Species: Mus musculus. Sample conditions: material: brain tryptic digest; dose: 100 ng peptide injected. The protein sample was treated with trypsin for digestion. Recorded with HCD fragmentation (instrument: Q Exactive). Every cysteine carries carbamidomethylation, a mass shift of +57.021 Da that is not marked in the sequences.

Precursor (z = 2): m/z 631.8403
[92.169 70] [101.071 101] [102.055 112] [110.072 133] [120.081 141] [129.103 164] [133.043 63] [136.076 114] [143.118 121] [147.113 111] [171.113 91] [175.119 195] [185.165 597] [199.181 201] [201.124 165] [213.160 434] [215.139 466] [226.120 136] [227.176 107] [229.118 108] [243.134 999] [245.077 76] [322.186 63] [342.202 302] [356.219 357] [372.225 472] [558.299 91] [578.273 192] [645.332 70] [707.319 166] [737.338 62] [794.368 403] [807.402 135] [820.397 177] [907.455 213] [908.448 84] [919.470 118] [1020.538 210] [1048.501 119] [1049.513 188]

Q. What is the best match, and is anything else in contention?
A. IELLGSYDPQK (99%)

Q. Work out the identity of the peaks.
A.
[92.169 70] [?] [101.071 101] [immonium Q] [102.055 112] [immonium E] [110.072 133] [?] [120.081 141] [?] [129.103 164] [y1-H2O] [133.043 63] [?] [136.076 114] [immonium Y] [143.118 121] [int(LG-CO)] [147.113 111] [y1] [171.113 91] [int(LG)] [175.119 195] [?] [185.165 597] [?] [199.181 201] [int(LL-CO)] [201.124 165] [?] [213.160 434] [?] [215.139 466] [a2] [226.120 136] [int(PQ)] [227.176 107] [int(LL)] [229.118 108] [?] [243.134 999] [b2] [245.077 76] [?] [322.186 63] [?] [342.202 302] [?] [356.219 357] [b3] [372.225 472] [y3] [558.299 91] [?] [578.273 192] [?] [645.332 70] [?] [707.319 166] [?] [737.338 62] [?] [794.368 403] [y7] [807.402 135] [?] [820.397 177] [?] [907.455 213] [y8] [908.448 84] [?] [919.470 118] [?] [1020.538 210] [y9] [1048.501 119] [?] [1049.513 188] [?]

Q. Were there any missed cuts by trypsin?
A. None were missed.